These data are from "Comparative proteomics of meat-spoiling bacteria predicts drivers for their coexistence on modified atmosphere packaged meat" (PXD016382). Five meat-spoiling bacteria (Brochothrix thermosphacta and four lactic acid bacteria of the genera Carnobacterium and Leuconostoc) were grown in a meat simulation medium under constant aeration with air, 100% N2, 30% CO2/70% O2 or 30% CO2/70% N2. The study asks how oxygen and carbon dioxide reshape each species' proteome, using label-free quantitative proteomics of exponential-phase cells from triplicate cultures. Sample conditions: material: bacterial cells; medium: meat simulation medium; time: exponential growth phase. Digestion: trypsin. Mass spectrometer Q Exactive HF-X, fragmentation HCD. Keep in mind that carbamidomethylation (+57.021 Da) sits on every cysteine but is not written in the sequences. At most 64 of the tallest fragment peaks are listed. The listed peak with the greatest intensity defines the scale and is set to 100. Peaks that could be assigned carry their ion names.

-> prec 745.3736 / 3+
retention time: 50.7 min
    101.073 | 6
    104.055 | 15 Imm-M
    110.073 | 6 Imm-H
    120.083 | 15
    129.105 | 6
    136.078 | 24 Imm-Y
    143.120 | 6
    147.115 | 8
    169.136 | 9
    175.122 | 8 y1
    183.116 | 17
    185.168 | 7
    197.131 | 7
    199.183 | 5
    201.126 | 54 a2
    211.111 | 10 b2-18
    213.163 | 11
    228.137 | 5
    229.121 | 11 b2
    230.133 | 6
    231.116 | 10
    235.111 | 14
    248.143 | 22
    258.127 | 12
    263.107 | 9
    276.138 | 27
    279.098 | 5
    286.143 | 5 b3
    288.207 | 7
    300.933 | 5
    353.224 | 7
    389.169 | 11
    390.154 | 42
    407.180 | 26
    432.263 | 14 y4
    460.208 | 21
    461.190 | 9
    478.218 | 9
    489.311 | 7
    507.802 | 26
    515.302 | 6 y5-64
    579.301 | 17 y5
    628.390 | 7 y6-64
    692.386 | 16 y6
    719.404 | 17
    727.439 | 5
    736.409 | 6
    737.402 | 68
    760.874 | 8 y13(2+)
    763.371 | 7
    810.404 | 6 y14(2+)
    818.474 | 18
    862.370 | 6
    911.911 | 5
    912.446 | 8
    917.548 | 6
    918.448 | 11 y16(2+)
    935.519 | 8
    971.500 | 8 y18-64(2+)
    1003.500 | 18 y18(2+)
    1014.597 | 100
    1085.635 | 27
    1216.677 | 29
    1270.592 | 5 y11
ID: EVGLTDVHLDENGYLM(+15.99)GTVR (prob. 99%)
Elemental formula: C95H152N26O34S | Share of listed intensity explained: 27% | Protein: Peptidase T (pepT, A0A1D2LGF3) | Location: 45-64 | Neutral mass: 2233.099 Da | Residues whose order the peaks leave open: E1-V2, T5-D6, H8-L9, D10-Y14, G17-V19